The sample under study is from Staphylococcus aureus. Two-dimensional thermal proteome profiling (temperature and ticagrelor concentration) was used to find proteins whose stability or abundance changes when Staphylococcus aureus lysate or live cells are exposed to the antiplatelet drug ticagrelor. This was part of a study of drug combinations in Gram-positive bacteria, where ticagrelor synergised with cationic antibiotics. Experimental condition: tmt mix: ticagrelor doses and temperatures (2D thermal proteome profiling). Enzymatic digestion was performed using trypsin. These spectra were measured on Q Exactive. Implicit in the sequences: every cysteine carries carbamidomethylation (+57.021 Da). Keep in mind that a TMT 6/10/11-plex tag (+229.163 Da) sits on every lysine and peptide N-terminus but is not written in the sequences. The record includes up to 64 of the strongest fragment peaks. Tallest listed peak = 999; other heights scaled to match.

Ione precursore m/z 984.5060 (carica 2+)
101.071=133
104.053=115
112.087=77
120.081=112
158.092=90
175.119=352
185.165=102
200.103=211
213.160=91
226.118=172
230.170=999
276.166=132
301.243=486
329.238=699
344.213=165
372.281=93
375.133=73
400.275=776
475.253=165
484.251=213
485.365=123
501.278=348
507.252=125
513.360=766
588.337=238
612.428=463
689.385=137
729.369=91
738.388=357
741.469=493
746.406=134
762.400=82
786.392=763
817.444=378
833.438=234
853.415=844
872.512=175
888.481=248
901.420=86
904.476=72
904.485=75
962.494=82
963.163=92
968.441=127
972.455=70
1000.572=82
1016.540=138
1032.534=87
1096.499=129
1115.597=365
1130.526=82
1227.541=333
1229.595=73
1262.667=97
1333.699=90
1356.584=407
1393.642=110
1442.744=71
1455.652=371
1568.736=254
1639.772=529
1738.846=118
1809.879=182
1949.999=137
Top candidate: VALVEMQDFAQGTSSR (99%)
Theoretical neutral mass: 1966.9985 Da; Protein's organism: Staphylococcus aureus; Observed mass: 1966.997 Da
What each peak is: tag ion 230.170 | y(8) 853.415 | b(2) 400.275 | b(3) 513.360 | b(1) 329.238 | y(15) 1639.772 | b(5) 741.469 | a(1) 301.243 | b(4) 612.428 | y(12) 1356.584 | y(13) 1455.652 | b(8) 1115.597 | y(1) 175.119 | y(11) 1227.541 | y(14) 1568.736 | internal AQ 200.103 | b(6) 872.512 | Q immonium 101.071 | y(10) 1096.499 | y(9) 968.441 | y(5) 507.252 | a(3) 485.365 | M immonium 104.053 | F immonium 120.081 | internal LV-CO 185.165 | b(9) 1262.667 | a(2) 372.281 | internal LV 213.160 | b(10) 1333.699 | y(1)-NH3 158.092 | b(7) 1000.572 | R-NH3 immonium 112.087 | internal MQD 375.133